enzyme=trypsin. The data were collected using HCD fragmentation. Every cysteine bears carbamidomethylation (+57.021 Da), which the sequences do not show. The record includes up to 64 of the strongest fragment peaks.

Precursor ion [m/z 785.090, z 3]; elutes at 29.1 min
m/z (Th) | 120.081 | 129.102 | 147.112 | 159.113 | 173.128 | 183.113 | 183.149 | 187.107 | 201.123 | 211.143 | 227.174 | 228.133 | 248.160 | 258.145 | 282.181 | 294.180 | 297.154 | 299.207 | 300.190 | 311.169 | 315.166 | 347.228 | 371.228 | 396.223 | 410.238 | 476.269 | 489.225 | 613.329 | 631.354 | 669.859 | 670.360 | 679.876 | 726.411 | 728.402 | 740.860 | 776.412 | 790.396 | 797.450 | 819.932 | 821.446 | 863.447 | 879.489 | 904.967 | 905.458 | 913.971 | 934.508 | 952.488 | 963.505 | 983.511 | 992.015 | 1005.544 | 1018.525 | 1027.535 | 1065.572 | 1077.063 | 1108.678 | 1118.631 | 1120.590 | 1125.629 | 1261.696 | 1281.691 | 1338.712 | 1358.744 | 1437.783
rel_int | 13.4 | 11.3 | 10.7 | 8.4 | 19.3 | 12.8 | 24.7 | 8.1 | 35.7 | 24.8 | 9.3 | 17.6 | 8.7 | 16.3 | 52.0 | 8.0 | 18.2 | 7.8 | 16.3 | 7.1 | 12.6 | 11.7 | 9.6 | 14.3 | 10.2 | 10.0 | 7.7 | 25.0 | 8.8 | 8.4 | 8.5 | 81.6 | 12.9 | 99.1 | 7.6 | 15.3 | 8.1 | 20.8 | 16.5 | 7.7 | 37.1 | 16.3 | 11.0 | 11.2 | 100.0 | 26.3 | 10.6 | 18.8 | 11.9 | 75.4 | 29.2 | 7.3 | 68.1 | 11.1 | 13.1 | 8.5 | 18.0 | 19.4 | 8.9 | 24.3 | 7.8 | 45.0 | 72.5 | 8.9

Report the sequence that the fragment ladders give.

In neutral form, the 3+ precursor at m/z 785.090 has a mass of 2352.248 Da.

Reading from the C-terminal end, the y series starts at water plus a proton (19.018):
y1 147.112: +128.094 = K
y2 248.160: +101.048 = T
y3 347.228: +99.068 = V
y4 476.269: +129.041 = tentatively E
y5 613.329: +137.060 = H
y6 726.411: +113.082 = L/I
y7 797.450: +71.039 = A
y8 934.508: +137.058 = H
y9 1005.544: +71.036 = A
y10 1118.631: +113.087 = L/I
y11 1281.691: +163.060 = Y
y12 1338.712: +57.021 = G
y13 1437.783: +99.071 = V
Gap between the last y ion and the whole peptide (MH+): 915.47 = a stretch of undetermined residues

The b ladder begins at 1.007 (a proton) and is read from the N-terminus:
b2 201.123: +200.116 = a gap consistent with L/I + S, or T + V
b3 300.190: +99.067 = V
b4 371.228: +71.038 = A

Across the two ladders, b 371.228 to the complement of y 1437.783: 545.25 = a stretch of undetermined residues

Putting the steps together: [200.116]VA[545.25]VGYLAHALH[129.041]VTK. This is not a full sequence. Any L could be I.

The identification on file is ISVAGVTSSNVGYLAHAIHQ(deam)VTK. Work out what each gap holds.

200.116: IS, 200.116 by calculation
545.25: GVTSSN, 545.245 by calculation
129.041: Q(deam), 129.043 by calculation
Its calculated mass is 2352.244 Da, and the precursor gives 2352.248.

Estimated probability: 0.99
Explained peaks: 129.102 y1-H2O, 147.112 y1, 159.113 internal SV-CO, 173.128 a2, 183.113 b2-H2O, 187.107 internal SV, 201.123 b2, 228.133 internal VAG, 248.160 y2, 258.145 internal SVA, 282.181 b3-H2O, 300.190 b3, 315.166 internal SVAG, 347.228 y3, 371.228 b4, 410.238 b5-H2O, 476.269 y4, 613.329 y5, 669.859 y12(2+), 670.360 y12(2+) M+1, 726.411 y6, 776.412 y14(2+), 797.450 y7, 819.932 y15(2+), 863.447 y16(2+), 904.967 y17-H2O(2+), 905.458 y17-NH3(2+), 913.971 y17(2+), 934.508 y8, 963.505 y18(2+), 983.511 y19-NH3(2+), 992.015 y19(2+), 1005.544 y9, 1018.525 y20-H2O(2+), 1027.535 y20(2+), 1077.063 y21(2+), 1118.631 y10, 1120.590 y22(2+), 1281.691 y11, 1338.712 y12, 1437.783 y13